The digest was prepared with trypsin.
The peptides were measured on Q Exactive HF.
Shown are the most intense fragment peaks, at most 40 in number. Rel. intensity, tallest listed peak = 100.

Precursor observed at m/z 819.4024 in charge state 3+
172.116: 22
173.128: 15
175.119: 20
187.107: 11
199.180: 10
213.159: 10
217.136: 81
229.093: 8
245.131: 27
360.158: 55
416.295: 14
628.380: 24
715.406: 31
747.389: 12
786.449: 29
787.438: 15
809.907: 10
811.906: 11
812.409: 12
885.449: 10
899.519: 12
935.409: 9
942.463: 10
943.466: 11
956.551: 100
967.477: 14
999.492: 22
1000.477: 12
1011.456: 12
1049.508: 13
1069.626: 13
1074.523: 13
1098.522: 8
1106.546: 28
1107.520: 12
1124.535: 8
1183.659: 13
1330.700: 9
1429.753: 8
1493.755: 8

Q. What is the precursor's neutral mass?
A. Multiplying (m/z − 1.00728) by 3 gives a neutral mass of 2455.185 Da.

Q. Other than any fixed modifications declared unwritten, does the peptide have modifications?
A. Yes - oxidation on M10.

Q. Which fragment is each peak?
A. 175.119 y1 +R, 416.295 y3 +KI, 628.380 y5 +PD, 715.406 y6 +S, 786.449 y7 +A, 899.519 y8 +L, 956.551 y9 +G, 1069.626 y10 +I, 1183.659 y11 +N, 1330.700 y12 +M[+15.9949], 1493.755 y13 +Y, 747.389 y13(2+), 811.906 y14(2+) +E, 885.449 y15(2+) +F, 942.463 y16(2+) +N, 999.492 y17(2+) +N, 1106.546 y19(2+) +DV, 245.131 b2 +ML, 360.158 b3 +D, 217.136 a2, 229.093 internal NN, 812.409 y14(2+)+i

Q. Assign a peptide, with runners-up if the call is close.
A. MLDVNNFEYM[+15.9949]NIGLASPDKIR (prob. 99%)

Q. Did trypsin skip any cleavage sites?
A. Count: 1. Location: after K19.